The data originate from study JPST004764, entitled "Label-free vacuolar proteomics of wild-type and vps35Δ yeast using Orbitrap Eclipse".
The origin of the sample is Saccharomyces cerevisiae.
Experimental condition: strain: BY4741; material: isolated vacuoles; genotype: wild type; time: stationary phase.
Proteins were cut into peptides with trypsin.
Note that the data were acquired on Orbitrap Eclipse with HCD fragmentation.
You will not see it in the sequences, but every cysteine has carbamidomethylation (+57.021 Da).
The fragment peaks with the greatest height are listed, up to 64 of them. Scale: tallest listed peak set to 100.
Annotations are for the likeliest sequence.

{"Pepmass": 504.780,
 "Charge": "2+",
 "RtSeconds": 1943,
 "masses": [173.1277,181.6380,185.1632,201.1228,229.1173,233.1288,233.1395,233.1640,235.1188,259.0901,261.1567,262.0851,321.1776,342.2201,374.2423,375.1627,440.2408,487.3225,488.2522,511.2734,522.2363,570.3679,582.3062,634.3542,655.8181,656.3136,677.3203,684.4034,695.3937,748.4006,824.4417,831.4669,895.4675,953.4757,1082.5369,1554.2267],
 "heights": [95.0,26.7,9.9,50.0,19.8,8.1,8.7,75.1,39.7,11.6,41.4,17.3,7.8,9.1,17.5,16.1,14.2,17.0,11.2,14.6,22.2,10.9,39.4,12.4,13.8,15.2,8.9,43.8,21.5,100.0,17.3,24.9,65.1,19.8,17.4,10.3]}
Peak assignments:
mz,ion
233.1640,a_2
261.1567,b_2
374.2423,y_3
487.3225,y_4
488.2522,internal NM(+15.99)IL
522.2363,b_4
634.3542,y_5
684.4034,y_6-CH4SO
748.4006,b_6
831.4669,y_7-CH4SO
895.4675,y_7
Rank 1: IFNM(+15.99)ILNK
Confidence: 99%
Calculated monoisotopic mass: 1007.5474 Da | Share of listed intensity explained: 45% | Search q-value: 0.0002 | From protein: ATP-dependent bile acid permease (YBT1, P32386) | Residues: 1137-1144 | Residues the ladder does not order: N7-K8